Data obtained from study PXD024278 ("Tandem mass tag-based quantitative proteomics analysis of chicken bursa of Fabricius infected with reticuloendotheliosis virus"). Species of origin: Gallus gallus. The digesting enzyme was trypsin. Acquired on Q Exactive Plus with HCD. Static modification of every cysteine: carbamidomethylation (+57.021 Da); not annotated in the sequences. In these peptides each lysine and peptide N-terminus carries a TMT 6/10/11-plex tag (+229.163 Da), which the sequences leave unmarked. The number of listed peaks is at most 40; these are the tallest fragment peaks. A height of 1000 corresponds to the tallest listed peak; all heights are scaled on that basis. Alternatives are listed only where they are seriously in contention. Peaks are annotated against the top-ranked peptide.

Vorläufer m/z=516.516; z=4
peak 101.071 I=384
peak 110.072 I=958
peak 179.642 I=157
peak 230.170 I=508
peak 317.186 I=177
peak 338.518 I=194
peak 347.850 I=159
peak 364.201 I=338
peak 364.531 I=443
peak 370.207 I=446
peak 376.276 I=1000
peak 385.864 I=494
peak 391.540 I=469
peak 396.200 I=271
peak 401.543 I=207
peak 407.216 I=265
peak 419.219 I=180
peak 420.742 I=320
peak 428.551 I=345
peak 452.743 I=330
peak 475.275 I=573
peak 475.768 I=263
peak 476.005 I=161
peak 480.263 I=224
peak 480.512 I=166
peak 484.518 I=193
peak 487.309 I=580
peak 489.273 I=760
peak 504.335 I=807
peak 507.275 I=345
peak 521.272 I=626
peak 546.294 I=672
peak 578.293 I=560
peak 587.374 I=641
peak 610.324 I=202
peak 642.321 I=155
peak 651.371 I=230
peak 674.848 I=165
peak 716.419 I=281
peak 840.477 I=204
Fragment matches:
- y1, 376.28
- immonium H, 110.07
- y2, 504.34
- y3-CH4SO, 587.37
- b6(2+), 521.27
- y2-NH3, 487.31
- b7(2+), 578.29
- whole tag, 230.17
- b7(3+), 385.86
- immonium Q, 101.07
- b8(3+), 428.55
- b5(2+), 452.74
- y4-CH4SO, 716.42
- b4(2+), 396.20
- y3, 651.37
- b5-CH4SO, 840.48
- b6(3+), 347.85
- b8(2+), 642.32
Suggested sequence: RM(ox)EELHNQEM(ox)QK
Assignment confidence: high, 99%
Modifications: oxidation on M2 and oxidation on M10 | Theoretical neutral mass: 2062.0341 Da | Explained intensity: 55% | Bond coverage: 8 of 11 | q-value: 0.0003 | Measured neutral mass: 2062.035 Da | Residues the ladder does not order: R1-E4